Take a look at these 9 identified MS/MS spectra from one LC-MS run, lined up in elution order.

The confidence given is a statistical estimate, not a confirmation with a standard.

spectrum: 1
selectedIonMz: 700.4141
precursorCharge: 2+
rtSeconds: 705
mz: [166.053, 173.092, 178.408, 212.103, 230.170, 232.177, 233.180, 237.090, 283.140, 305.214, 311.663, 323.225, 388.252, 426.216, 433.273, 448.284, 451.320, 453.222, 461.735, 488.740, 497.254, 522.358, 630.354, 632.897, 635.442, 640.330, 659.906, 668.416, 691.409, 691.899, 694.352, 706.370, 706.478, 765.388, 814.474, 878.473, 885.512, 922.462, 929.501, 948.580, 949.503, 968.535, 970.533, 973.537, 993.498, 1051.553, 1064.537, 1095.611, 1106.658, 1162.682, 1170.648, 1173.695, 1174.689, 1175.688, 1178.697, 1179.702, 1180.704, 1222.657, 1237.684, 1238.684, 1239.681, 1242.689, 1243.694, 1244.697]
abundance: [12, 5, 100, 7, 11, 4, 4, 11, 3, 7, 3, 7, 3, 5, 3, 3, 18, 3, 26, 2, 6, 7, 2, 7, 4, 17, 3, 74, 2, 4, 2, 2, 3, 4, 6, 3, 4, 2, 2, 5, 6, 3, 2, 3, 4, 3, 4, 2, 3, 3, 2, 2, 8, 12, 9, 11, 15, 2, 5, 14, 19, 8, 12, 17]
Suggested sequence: [TMTpro]-M[Oxidation]NQALAK[TMTpro]
Est. probability: 0.90
Backbone bonds with an ion: 5 of 6; From protein: HAUS augmin-like complex subunit 2 (HAUS2, Q9NVX0); Taxon: Homo sapiens
Fragment annotation: {"cleaved tag": 305.214, "y1": 451.320, "y2": 522.358, "b3-CH4SO": 630.354, "y3": 635.442, "parent-CH4SO^2": 668.416, "parent-H2O^2": 691.409, "parent-NH3^2": 691.899, "b3": 694.352, "y4": 706.478, "b4": 765.388, "b5-CH4SO": 814.474, "b5": 878.473, "b6-CH4SO": 885.512, "y6": 948.580, "b6": 949.503}

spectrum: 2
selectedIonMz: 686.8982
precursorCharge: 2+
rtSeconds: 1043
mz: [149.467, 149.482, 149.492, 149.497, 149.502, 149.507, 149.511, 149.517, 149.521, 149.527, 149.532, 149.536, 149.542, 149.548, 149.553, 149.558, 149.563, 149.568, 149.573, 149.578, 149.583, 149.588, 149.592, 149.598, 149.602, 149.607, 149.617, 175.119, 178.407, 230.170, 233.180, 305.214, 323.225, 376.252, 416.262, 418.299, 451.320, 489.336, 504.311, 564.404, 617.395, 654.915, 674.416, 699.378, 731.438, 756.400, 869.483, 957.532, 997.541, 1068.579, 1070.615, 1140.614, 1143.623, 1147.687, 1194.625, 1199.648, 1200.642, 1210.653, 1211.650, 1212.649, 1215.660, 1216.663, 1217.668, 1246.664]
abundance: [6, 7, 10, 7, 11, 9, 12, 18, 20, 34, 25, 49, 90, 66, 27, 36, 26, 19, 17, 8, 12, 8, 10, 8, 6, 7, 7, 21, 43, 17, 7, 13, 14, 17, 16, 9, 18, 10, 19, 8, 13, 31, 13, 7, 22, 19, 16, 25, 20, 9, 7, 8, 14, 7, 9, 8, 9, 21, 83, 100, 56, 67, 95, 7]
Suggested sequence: [TMTpro]-AQLGGPELQR
Est. probability: 0.90
Backbone bonds with an ion: 8 of 9; From protein: Peptide deformylase, mitochondrial (PDF, Q9HBH1); Taxon: Homo sapiens
Fragment annotation: {"y1": 175.119, "cleaved tag": 305.214, "b1": 376.252, "y3": 416.262, "b2": 504.311, "b3": 617.395, "b4": 674.416, "y6": 699.378, "b5": 731.438, "y7": 756.400, "y8": 869.483, "b7": 957.532, "y9": 997.541, "b8": 1070.615}

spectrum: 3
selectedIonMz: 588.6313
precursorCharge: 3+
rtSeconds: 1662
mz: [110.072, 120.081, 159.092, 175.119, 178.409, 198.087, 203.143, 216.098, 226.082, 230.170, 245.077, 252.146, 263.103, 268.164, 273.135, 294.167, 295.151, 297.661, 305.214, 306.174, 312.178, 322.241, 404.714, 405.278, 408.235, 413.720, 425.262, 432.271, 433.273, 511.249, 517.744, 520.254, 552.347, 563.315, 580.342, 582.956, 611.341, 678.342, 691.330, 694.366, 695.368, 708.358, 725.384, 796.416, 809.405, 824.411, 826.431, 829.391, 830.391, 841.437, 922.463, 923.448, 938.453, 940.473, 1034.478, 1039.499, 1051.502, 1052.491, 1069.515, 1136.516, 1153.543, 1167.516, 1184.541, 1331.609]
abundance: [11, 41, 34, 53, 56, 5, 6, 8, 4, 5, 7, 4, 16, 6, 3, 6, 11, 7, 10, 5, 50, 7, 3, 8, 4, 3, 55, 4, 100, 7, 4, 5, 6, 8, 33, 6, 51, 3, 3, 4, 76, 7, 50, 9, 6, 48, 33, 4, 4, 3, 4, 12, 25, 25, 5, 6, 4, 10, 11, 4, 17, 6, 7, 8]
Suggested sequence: [TMTpro]-QFDENTNWLHR
Est. probability: 0.99
Backbone bonds with an ion: 10 of 10; From protein: Kinesin-like protein KIF18A (KIF18A, Q8NI77); Taxon: Homo sapiens
Fragment annotation: {"immonium H": 110.072, "immonium F": 120.081, "immonium W": 159.092, "y1": 175.119, "int NT-H2O": 198.087, "int NT": 216.098, "int DE": 245.077, "int FD": 263.103, "y2-H2O": 294.167, "y2-NH3": 295.151, "y4-NH3^2": 297.661, "cleaved tag": 305.214, "y4^2": 306.174, "y2": 312.178, "y6-H2O^2": 404.714, "a1": 405.278, "y3-NH3": 408.235, "y6^2": 413.720, "y3": 425.262, "b1": 433.273, "a2": 552.347, "b2-NH3": 563.315, "b2": 580.342, "parent-NH3^3": 582.956, "y4": 611.341, "b3-NH3": 678.342, "b3": 695.368, "y5-NH3": 708.358, "y5": 725.384, "a4": 796.416, "y6-NH3": 809.405, "b4": 824.411, "y6": 826.431, "y7-H2O": 922.463, "y7-NH3": 923.448, "b5": 938.453, "y7": 940.473, "b6": 1039.499, "y8-H2O": 1051.502, "y8-NH3": 1052.491, "y8": 1069.515, "b7-NH3": 1136.516, "b7": 1153.543, "y9-NH3": 1167.516, "y9": 1184.541, "y10": 1331.609}

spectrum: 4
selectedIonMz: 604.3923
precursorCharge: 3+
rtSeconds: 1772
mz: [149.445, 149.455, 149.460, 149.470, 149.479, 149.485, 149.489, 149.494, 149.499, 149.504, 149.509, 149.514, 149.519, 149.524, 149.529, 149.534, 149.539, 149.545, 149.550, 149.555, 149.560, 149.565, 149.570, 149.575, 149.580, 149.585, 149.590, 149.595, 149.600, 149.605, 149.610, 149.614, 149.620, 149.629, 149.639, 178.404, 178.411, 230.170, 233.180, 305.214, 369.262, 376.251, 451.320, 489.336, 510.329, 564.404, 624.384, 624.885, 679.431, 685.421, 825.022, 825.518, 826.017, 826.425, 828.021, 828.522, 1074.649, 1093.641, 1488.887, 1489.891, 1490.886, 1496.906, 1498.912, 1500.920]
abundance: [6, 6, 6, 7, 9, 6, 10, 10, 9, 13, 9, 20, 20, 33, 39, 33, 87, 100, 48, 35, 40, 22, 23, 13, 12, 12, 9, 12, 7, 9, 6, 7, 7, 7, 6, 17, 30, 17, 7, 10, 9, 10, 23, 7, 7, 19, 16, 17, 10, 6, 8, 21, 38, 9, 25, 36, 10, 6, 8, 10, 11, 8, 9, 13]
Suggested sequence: [TMTpro]-K[TMTpro]GPQIDIK[TMTpro]
Est. probability: 0.90
Backbone bonds with an ion: 5 of 7; From protein: Protein AHNAK2 (AHNAK2, Q8IVF2); Taxon: Homo sapiens
Fragment annotation: {"cleaved tag": 305.214, "b1^2": 369.262, "y1": 451.320, "b4^2": 510.329, "y2": 564.404, "b6^2": 624.384, "b6^2 isotope": 624.885, "y3": 679.431, "y7": 1074.649}

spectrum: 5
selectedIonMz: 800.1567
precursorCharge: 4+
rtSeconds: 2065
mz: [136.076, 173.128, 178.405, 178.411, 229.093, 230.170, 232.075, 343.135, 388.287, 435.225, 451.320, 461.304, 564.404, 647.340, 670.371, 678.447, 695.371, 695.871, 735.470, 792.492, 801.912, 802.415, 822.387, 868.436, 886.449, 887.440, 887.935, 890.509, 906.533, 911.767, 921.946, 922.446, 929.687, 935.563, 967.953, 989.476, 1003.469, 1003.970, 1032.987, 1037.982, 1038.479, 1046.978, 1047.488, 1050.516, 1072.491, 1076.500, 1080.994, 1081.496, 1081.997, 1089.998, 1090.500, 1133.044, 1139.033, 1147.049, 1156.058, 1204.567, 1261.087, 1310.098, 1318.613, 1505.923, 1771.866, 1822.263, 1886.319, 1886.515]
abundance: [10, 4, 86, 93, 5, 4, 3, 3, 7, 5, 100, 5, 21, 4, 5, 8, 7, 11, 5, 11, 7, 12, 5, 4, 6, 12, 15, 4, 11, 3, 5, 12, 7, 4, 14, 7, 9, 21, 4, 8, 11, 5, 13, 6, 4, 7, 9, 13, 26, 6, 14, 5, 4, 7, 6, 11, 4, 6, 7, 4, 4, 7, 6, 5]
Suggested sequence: [TMTpro]-TYTESYIARPDGDC[Carbamidomethyl]ASSLNGGNIK[TMTpro]
Est. probability: 0.90
Backbone bonds with an ion: 11 of 23; From protein: Zinc finger C2HC domain-containing protein 1A (ZC2HC1A, Q96GY0); Taxon: Homo sapiens
Fragment annotation: {"immonium Y": 136.076, "int NGG": 229.093, "int NGGN": 343.135, "int SYIA": 435.225, "y1": 451.320, "y2": 564.404, "b3": 670.371, "y3": 678.447, "b9^2": 695.371, "y4": 735.470, "y5": 792.492, "b5-H2O": 868.436, "b5": 886.449, "b13^2": 887.440, "b13^2 isotope": 887.935, "y6": 906.533, "b17-H2O^2": 1080.994, "b17-NH3^2": 1081.496, "b17-NH3^2 isotope": 1081.997, "b17^2": 1089.998, "b17^2 isotope": 1090.500}

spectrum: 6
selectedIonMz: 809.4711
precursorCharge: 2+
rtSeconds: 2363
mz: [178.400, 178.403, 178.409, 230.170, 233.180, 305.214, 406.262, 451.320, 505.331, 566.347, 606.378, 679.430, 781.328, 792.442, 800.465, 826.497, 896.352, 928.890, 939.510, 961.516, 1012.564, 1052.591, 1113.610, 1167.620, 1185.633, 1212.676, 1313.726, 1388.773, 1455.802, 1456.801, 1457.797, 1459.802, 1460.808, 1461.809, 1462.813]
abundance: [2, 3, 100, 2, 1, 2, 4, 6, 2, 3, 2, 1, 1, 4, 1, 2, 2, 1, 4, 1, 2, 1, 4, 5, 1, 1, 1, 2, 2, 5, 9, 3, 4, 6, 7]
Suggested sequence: [TMTpro]-TVTGEFIDK[TMTpro]
Est. probability: 0.99
Backbone bonds with an ion: 7 of 8; From protein: Immunoglobulin superfamily member 3 (IGSF3, O75054); Taxon: Homo sapiens
Fragment annotation: {"cleaved tag": 305.214, "b1": 406.262, "y1": 451.320, "b2": 505.331, "y2": 566.347, "b3": 606.378, "y3": 679.430, "b5": 792.442, "parent-H2O^2": 800.465, "y4": 826.497, "b6": 939.510, "y6": 1012.564, "b7": 1052.591, "y7": 1113.610, "b8": 1167.620, "y8": 1212.676}

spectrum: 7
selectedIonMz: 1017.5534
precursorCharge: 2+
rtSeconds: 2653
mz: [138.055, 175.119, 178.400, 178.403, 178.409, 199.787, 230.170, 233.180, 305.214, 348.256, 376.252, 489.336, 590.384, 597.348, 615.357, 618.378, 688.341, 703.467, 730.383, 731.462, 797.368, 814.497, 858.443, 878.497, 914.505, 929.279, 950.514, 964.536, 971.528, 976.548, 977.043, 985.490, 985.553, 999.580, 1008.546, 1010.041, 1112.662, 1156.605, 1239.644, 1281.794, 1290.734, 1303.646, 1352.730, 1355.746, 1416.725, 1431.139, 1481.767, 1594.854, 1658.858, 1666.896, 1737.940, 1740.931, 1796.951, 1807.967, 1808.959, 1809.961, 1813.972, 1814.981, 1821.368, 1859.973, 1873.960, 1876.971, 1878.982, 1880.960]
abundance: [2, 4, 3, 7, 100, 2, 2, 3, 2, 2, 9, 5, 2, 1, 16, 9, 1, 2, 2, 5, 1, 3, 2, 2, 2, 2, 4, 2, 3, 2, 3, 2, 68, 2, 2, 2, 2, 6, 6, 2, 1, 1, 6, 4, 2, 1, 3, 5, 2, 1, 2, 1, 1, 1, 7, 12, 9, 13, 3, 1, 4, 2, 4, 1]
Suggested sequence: [TMTpro]-ALELM[Oxidation]GQLQDQQALR
Est. probability: 0.99
Backbone bonds with an ion: 10 of 14; From protein: Huntingtin-interacting protein 1-related protein (HIP1R, O75146); Taxon: Homo sapiens
Fragment annotation: {"y1": 175.119, "cleaved tag": 305.214, "a1": 348.256, "b1": 376.252, "b2": 489.336, "a3": 590.384, "y5": 615.357, "b3": 618.378, "a4": 703.467, "y6": 730.383, "b4": 731.462, "b5-CH4SO": 814.497, "y7": 858.443, "b5": 878.497, "y8": 971.528, "parent-CH4SO^2": 985.553, "b7-CH4SO": 999.580, "parent-H2O^2": 1008.546, "b8-CH4SO": 1112.662, "y10": 1156.605, "y11-CH4SO": 1239.644, "y11": 1303.646, "y12-CH4SO": 1352.730, "b10-CH4SO": 1355.746, "y12": 1416.725, "y13-CH4SO": 1481.767, "y14-CH4SO": 1594.854, "y14": 1658.858, "b14": 1859.973}

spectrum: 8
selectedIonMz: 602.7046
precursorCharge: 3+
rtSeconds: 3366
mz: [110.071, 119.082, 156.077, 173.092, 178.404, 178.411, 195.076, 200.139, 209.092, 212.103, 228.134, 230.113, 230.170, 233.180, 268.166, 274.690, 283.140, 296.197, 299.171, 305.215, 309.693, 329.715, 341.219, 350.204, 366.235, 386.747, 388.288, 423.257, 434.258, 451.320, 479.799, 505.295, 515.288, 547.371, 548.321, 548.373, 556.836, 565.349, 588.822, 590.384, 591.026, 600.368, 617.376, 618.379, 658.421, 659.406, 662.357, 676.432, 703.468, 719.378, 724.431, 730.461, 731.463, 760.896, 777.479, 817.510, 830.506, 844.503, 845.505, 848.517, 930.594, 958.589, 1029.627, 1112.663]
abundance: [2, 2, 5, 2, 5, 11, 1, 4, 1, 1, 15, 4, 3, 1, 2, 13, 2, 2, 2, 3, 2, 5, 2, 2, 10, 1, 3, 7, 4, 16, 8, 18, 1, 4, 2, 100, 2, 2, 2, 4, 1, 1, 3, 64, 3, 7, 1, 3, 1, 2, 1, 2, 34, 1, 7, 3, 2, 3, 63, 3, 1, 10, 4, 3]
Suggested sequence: [TMTpro]-EAIINLATQPK[TMTpro]
Est. probability: 0.99
Backbone bonds with an ion: 10 of 10; From protein: Integrin beta-4 (ITGB4, P16144); Taxon: Homo sapiens
Fragment annotation: {"int AT": 173.092, "int IN-CO": 200.139, "int TQ-H2O": 212.103, "int IN": 228.134, "int TQ": 230.113, "y2^2": 274.690, "int NLA": 299.171, "cleaved tag": 305.215, "int IIN": 341.219, "b1": 434.258, "y1": 451.320, "b2": 505.295, "y2": 548.373, "a3": 590.384, "b3-H2O": 600.368, "b3": 618.379, "y3-H2O": 658.421, "y3-NH3": 659.406, "y3": 676.432, "a4": 703.468, "b4": 731.463, "y4": 777.479, "a5": 817.510, "y5-H2O": 830.506, "b5": 845.505, "y5": 848.517, "a6": 930.594, "b6": 958.589, "b7": 1029.627, "b8-H2O": 1112.663}

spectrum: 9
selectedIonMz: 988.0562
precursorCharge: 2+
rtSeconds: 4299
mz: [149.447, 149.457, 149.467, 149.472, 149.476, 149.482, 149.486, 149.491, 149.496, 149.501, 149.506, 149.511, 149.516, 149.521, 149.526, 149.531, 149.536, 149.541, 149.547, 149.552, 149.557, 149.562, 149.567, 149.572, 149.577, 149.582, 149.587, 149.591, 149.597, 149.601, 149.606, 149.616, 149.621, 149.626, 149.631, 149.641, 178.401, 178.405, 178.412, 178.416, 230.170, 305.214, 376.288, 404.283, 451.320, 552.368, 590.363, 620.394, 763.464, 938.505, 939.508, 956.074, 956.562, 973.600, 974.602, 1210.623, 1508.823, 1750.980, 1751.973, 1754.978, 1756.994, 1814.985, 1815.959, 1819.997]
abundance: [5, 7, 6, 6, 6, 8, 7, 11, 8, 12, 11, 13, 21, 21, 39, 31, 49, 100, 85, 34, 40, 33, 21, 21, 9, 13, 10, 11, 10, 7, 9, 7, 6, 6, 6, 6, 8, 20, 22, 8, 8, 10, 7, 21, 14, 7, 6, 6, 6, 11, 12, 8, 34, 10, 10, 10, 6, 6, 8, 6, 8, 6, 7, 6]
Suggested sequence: [TMTpro]-VWSFNPIM[Oxidation]QTK[TMTpro]
Est. probability: 0.90
Backbone bonds with an ion: 5 of 10; From protein: WD repeat-containing protein 91 (WDR91, A4D1P6); Taxon: Homo sapiens
Fragment annotation: {"cleaved tag": 305.214, "a1": 376.288, "b1": 404.283, "y1": 451.320, "y2": 552.368, "b2": 590.363, "y4-CH4SO": 763.464, "b5": 938.505, "b5 isotope": 939.508, "y6-CH4SO": 973.600, "y6-CH4SO isotope": 974.602}

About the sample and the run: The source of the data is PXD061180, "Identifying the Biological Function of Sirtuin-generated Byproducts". This one is from Homo sapiens. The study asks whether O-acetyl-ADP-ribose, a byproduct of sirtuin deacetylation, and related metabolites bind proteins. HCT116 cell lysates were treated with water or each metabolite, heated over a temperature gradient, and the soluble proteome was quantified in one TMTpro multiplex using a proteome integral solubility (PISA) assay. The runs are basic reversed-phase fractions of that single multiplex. Experimental condition: strain: HCT116; material: cell lysate; extract: soluble fraction after 48-58 °C heat gradient; multiplexed treatments: water control, O-acetyl-ADP-ribose, ADP-ribose, nicotinamide, NAD, AMP (1 mM each). Enzymatic digestion was performed using trypsin. Recorded with HCD fragmentation (instrument: Orbitrap Fusion Lumos).